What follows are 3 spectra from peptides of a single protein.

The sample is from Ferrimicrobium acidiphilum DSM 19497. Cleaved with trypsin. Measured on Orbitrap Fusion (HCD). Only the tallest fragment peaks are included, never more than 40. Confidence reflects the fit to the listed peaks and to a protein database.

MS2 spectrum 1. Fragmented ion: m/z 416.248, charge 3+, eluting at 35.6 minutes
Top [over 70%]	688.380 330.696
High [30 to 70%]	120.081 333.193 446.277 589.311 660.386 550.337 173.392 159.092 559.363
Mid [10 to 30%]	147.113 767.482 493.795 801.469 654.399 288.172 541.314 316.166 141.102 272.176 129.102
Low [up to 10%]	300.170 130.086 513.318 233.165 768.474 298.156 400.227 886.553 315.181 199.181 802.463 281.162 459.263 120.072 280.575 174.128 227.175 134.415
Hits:
- FLRDGVILWK - 99%
Matched peaks: 147.113 -> y1; 333.193 -> y2; 446.277 -> y3; 559.363 -> y4; 493.795 -> y8^2+; 550.337 -> y9^2+; 589.311 -> b5; 688.380 -> b6; 801.469 -> b7; 129.102 -> y1-18; 130.086 -> y1-17; 315.181 -> y2-18; 316.166 -> y2-17; 233.165 -> a2; 660.386 -> a6; 199.181 -> int. IL-28; 227.175 -> int. IL; 272.176 -> int. LW-28; 300.170 -> int. LW; 120.081 -> imm. F; 159.092 -> imm. W

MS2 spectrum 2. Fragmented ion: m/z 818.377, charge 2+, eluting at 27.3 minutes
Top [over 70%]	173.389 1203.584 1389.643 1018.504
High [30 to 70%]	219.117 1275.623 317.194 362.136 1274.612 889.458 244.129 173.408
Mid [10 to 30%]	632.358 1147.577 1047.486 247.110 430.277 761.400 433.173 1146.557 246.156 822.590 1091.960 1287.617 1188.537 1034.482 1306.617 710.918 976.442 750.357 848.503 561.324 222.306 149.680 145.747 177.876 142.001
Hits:
- M[+15.9949]VDAGQEQEAMLAAR - 99%
Matched peaks: 246.156 -> y2; 317.194 -> y3; 430.277 -> y4; 561.324 -> y5; 632.358 -> y6; 761.400 -> y7; 889.458 -> y8; 1018.504 -> y9; 1146.557 -> y10; 1203.584 -> y11; 1274.612 -> y12; 1389.643 -> y13; 247.110 -> b2; 362.136 -> b3; 433.173 -> b4; 219.117 -> a2; 1275.623 -> y12 M+1

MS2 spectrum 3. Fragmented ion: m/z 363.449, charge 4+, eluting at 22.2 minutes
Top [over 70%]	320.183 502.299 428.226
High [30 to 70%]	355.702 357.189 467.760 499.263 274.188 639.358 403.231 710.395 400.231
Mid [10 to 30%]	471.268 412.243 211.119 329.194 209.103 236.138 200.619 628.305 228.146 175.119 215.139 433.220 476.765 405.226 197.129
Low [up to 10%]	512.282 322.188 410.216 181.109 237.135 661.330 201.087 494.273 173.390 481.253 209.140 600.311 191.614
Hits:
- AREAAELAHVEVR - 99%
Matched peaks: 175.119 -> y1; 274.188 -> y2; 403.231 -> y3; 502.299 -> y4; 639.358 -> y5; 320.183 -> y5^2+; 710.395 -> y6; 355.702 -> y6^2+; 412.243 -> y7^2+; 476.765 -> y8^2+; 512.282 -> y9^2+; 228.146 -> b2; 357.189 -> b3; 428.226 -> b4; 499.263 -> b5; 628.305 -> b6; 467.760 -> y8-18^2+; 211.119 -> b2-17; 410.216 -> b4-18; 481.253 -> b5-18; 329.194 -> a3; 400.231 -> a4; 471.268 -> a5; 600.311 -> a6; 181.109 -> int. AH-28; 201.087 -> int. EA; 209.103 -> int. AH; 209.140 -> int. HV-28; 237.135 -> int. HV; 322.188 -> int. LAH

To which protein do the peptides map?
Translation initiation factor IF-2 (infB, A0A0D8FYI4).

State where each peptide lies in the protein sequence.
MVDAGQEQEAMLAAR (387-401), AREAAELAHVEVR (785-797), FLRDGVILWK (861-870).

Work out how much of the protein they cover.
Sequence coverage: 38/919 residues, 4%.